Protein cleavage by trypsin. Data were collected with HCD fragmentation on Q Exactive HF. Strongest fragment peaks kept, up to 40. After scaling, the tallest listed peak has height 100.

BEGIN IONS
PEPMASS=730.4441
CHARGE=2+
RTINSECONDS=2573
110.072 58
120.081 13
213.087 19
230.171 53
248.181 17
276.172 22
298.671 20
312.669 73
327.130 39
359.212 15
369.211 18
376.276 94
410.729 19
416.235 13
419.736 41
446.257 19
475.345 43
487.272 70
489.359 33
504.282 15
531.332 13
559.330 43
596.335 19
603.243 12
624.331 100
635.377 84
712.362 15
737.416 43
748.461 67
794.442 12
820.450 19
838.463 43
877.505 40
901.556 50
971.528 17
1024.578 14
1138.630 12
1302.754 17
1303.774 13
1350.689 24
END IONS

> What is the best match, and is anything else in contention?
[+229.1629]-ESIPLSDLK[+229.1629]
Probability: 95%

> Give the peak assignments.
230.171,cleaved tag
359.212,b1
376.276,y1
489.359,y2
531.332,a3
559.330,b3
901.556,y6
971.528,b7

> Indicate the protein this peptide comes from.
TBC1 domain containing kinase (Tbck, A0ABK0M685), residues 749 to 757; it is shared, with other genes numbering 1.

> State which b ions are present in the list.
b1, b3 and b7.